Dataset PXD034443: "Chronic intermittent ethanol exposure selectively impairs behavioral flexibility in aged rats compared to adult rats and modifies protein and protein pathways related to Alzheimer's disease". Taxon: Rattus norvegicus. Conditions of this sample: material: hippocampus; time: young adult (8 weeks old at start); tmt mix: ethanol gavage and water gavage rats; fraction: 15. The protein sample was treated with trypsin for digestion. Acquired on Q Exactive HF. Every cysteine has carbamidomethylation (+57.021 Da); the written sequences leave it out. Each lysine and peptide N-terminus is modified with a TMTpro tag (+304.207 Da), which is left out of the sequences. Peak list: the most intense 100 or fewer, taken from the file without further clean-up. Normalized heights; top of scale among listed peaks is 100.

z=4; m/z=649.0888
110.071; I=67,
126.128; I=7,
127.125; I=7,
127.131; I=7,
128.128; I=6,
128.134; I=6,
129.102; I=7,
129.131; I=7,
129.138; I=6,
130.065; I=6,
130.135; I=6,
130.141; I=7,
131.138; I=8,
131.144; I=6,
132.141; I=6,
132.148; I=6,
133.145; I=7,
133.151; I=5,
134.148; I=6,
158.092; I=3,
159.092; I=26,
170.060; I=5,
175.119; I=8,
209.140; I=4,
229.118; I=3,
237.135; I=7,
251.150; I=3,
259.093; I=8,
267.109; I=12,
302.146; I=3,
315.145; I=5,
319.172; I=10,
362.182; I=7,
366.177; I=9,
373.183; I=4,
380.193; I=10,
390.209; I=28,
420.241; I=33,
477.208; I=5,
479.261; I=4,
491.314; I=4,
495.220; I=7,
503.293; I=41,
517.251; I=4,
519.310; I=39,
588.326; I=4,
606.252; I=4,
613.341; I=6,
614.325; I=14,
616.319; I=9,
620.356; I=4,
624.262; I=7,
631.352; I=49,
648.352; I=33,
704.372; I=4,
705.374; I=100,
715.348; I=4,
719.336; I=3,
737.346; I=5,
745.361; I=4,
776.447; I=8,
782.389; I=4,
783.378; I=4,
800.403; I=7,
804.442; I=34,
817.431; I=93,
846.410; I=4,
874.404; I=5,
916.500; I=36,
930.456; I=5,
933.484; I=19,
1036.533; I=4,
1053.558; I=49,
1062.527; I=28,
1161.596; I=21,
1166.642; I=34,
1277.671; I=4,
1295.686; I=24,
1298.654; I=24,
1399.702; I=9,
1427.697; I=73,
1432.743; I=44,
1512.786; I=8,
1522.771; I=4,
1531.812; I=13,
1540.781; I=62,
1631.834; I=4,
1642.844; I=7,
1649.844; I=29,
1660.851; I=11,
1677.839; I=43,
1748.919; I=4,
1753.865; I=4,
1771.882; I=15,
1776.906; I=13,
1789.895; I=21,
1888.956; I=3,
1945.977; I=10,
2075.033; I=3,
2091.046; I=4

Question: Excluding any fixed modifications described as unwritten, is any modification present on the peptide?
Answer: Modifications to report: none.

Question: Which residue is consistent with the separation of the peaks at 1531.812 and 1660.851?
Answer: The gap equals 129.039 and corresponds to glutamate (E), which has a residue mass of 129.043.

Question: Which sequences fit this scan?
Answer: DVEGVEEVHELHVWQLAGSR (99%)

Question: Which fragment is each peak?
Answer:
- 175.119: y1
- 319.172: y3
- 390.209: y4
- 503.293: y5
- 631.352: y6
- 817.431: y7
- 916.500: y8
- 1053.558: y9
- 1166.642: y10
- 1295.686: y11
- 1432.743: y12
- 1531.812: y13
- 1660.851: y14
- 1789.895: y15
- 1888.956: y16
- 1945.977: y17
- 2075.033: y18
- 420.241: b1
- 519.310: b2
- 705.374: b4
- 804.442: b5
- 933.484: b6
- 1062.527: b7
- 1161.596: b8
- 1298.654: b9
- 1427.697: b10
- 1540.781: b11
- 1677.839: b12
- 1776.906: b13
- 2091.046: b15
- 158.092: y1-NH3
- 302.146: y3-NH3
- 373.183: y4-NH3
- 613.341: y6-H2O
- 614.325: y6-NH3
- 800.403: y7-NH3
- 1036.533: y9-NH3
- 1277.671: y11-H2O
- 1642.844: y14-H2O
- 1771.882: y15-H2O
- 1522.771: b11-H2O
- 491.314: a2
- 620.356: a3
- 776.447: a5
- 1399.702: a10
- 1512.786: a11
- 1649.844: a12
- 1748.919: a13
- 209.140: internal-VH-CO
- 229.118: internal-VE
- 237.135: internal-VH
- 251.150: internal-LH
- 259.093: internal-EE
- 267.109: internal-HE
- 315.145: internal-WQ
- 362.182: internal-HEL-H2O
- 366.177: internal-EVH
- 380.193: internal-HEL
- 479.261: internal-VHEL
- 495.220: internal-EEVH
- 517.251: internal-HELH
- 110.071: imm H
- 159.092: imm W
- 126.128: reporter
- 127.125: reporter
- 127.131: reporter
- 128.128: reporter
- 128.134: reporter
- 129.131: reporter
- 129.138: reporter
- 130.135: reporter
- 130.141: reporter
- 131.138: reporter
- 131.144: reporter
- 132.141: reporter
- 132.148: reporter
- 133.145: reporter
- 133.151: reporter
- 134.148: reporter

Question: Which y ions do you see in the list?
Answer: y1, y3, y4, y5, y6, y7, y8, y9, y10, y11, y12, y13, y14, y15, y16, y17 and y18.

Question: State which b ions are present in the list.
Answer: b1, b2, b4, b5, b6, b7, b8, b9, b10, b11, b12, b13 and b15.